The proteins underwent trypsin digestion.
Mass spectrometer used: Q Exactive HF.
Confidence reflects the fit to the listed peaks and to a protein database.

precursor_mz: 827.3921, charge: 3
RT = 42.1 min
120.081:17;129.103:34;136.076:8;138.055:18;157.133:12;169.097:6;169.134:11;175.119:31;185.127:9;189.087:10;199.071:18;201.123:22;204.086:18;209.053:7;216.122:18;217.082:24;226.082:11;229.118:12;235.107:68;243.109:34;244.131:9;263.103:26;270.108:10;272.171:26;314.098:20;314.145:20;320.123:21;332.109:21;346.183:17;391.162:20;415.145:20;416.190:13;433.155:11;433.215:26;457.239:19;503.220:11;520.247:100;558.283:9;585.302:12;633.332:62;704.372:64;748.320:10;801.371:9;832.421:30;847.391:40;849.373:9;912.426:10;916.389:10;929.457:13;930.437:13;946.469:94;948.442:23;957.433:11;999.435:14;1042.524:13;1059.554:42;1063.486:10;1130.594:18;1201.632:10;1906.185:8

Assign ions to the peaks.
y1 +R = 175.119, y3 +GN = 346.183, y4 +S = 433.215, y5 +S = 520.247, y6 +I = 633.332, y7 +A = 704.372, y8 +Q = 832.421, y9 +N = 946.469, y10 +I = 1059.554, y11 +A = 1130.594, y12 +A = 1201.632, b2 +DF = 263.103, b3 +G = 320.123, b4 +A = 391.162, b8 = 748.320, b9 +V = 847.391, b10 +T = 948.442, y4-NH3 = 416.190, y5-NH3 = 503.220, y10-NH3 = 1042.524, b10-H2O = 930.437, a2 = 235.107, int AI-CO = 157.133, int AI = 185.127, int TD-CO = 189.087, int TD-H2O = 199.071, int VT = 201.123, int TD = 217.082, int NQ = 243.109, int TAA = 244.131, int TDD-H2O = 314.098, int NQA = 314.145, int TDD = 332.109, int TDDT = 433.155, Imm-F = 120.081

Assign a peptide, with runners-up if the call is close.
DFGAKGDGVTDDTAAINQAISSGNR
Probability correct: 99%

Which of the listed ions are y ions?
y1, y3, y4, y5, y6, y7, y8, y9, y10, y11 and y12.

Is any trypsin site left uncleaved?
The peptide has 1, after K5.

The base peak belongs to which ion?
The peak at m/z 520.247 is y5: the last 5 residues (SSGNR), charge 1+.